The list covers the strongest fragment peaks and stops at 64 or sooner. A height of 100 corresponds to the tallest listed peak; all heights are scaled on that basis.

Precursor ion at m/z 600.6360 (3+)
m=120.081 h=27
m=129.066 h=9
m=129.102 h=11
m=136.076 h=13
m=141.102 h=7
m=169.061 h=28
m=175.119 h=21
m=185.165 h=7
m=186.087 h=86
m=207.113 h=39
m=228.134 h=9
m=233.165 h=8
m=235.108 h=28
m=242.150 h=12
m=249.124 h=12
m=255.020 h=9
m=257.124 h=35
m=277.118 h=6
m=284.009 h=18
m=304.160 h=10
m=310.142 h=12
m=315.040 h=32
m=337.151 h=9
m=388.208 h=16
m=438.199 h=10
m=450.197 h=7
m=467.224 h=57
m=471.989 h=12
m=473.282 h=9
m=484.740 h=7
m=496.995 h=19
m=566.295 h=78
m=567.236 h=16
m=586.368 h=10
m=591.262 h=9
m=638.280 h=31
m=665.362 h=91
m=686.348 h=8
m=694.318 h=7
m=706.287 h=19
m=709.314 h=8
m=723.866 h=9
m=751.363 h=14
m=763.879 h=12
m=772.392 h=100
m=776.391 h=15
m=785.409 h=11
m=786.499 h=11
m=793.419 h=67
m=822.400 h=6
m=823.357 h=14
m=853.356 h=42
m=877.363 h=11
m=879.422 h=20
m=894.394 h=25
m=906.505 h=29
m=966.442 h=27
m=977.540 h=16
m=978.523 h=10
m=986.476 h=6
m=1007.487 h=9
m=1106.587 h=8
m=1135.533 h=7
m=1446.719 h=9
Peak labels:
- y1 +R, 175.12
- y2 +E, 304.16
- y3 +Y, 467.22
- y4 +V, 566.30
- y5 +V, 665.36
- y6 +Q, 793.42
- y7 +L, 906.51
- y8 +A, 977.54
- y9 +E, 1106.59
- y12 +PDQ, 1446.72
- y12^2, 723.87
- y13^2 +P, 772.39
- b2 +GQ, 186.09
- b3 +A, 257.12
- b7, 694.32
- b8 +E, 823.36
- b9 +A, 894.39
- b10 +L, 1007.49
- b11 +Q, 1135.53
- y3-NH3, 450.20
- y6-NH3, 776.39
- y6-H2O^2, 388.21
- y13-NH3^2, 763.88
- b2-NH3, 169.06
- b4-NH3, 337.15
- b9-NH3, 877.36
- int QV, 228.13
- int LQ, 242.15
- int PPD, 310.14
- int PPDQ, 438.20
- int PPDQEA, 638.28
- Imm-Y, 136.08
Best hit: GQAPPDQEALQVVYER
Confidence: secure
Mods: none
Formula: C78H122N22O27
Intensity explained: 64%
Organism: Homo sapiens
Neutral mass: 1798.886 Da
Order taken from the database: G1-Q2, P5-Q7

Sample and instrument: The biological source of the sample is Homo sapiens. Peptides were fragmented with HCD.